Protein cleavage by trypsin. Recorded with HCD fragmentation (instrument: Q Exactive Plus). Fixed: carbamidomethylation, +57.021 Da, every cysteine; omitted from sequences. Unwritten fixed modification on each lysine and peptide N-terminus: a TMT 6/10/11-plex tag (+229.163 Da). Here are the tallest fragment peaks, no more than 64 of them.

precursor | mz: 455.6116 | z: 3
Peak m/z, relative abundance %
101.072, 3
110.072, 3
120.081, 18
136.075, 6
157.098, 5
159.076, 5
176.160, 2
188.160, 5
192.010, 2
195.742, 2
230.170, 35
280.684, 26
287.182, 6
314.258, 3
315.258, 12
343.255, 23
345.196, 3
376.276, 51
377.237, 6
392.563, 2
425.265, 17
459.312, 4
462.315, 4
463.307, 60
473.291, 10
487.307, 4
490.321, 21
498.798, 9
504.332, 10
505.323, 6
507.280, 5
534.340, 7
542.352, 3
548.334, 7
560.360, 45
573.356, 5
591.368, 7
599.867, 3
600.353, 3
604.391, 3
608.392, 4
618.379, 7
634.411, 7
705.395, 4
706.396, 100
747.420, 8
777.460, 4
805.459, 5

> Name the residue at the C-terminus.
Lysine, written K.

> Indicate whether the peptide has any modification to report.
The answer is no.

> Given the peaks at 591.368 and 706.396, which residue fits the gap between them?
The interval measures 115.028 and matches aspartate (D), residue mass 115.027.

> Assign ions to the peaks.
376.28 [y1 +K] | 463.31 [y2 +S] | 560.36 [y3 +P] | 280.68 [y3²⁺] | 343.26 [b1 +L] | 490.32 [b2 +F] | 591.37 [b3 +T] | 706.40 [b4 +D] | 805.46 [b5 +V] | 542.35 [y3-H2O] | 573.36 [b3-H2O] | 315.26 [a1] | 120.08 [F immonium] | 230.17 [cleaved tag]

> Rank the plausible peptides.
LFTDVPSK 0.99

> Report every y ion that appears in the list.
y1, y2 and y3.

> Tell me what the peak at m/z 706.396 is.
The peak at m/z 706.396 is assigned to b4, which represents the first 4 residues (LFTD), charge 1+.

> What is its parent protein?
Calpain 6 (CAPN6, A0A8V0YSC4), residues 489 to 496.

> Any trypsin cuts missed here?
No missed cleavages.